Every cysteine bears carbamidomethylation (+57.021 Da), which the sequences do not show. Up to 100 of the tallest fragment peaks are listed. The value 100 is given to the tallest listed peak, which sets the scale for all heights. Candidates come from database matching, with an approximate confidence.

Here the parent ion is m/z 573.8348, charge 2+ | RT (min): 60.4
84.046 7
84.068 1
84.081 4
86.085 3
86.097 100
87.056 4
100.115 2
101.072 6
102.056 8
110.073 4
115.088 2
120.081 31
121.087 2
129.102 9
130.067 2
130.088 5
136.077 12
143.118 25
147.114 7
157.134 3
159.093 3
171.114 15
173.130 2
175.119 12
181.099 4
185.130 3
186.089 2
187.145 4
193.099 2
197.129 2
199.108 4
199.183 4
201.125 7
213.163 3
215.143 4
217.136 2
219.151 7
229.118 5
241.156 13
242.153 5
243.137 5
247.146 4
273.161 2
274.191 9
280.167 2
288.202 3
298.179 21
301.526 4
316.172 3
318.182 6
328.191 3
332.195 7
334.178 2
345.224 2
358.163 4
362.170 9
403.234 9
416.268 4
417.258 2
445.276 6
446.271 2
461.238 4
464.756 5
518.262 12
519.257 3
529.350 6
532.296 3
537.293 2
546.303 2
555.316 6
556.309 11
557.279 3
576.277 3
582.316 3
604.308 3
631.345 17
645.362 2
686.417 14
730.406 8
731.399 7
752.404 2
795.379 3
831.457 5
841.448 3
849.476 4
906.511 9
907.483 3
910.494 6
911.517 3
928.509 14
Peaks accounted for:
- y(1), 147.114
- y(3), 332.195
- y(4), 445.276
- y(6), 686.417
- y(7), 849.476
- y(8), 906.511
- b(2), 241.156
- b(3), 298.179
- b(4), 461.238
- y(1)-H2O, 129.102
- y(1)-NH3, 130.088
- b(3)-H2O, 280.167
- b(5)-H2O, 556.309
- a(2), 213.163
- internal LGY, 334.178
- imm. Q-NH3, 84.046
- imm. K-NH3, 84.081
- imm. L/I, 86.097
- imm. Q, 101.072
- imm. Y, 136.077
Match: [Formyl]-VLGYIQLGQK (fairly confident, 85%)
PTMs: formylation on the N-terminus
Intensity explained: 40%
Backbone bonds with an ion: 6 of 9
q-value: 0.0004
Protein: Aldehyde dehydrogenase X, mitochondrial (ALDH1B1, P30837)
Position in protein: 370-379
Protein's organism: Homo sapiens
Observed mass: 1145.655 Da
Stretches of unproven order: V1-L2, I5-Q6, G8-Q9

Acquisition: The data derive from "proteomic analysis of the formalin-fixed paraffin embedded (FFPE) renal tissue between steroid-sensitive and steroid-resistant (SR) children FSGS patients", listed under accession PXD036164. Material from Homo sapiens was analysed. Recorded for this sample: material: kidney biopsy, formalin-fixed paraffin-embedded; clinical group: focal segmental glomerulosclerosis (children). enzyme=trypsin. Instrument: Q Exactive HF, HCD.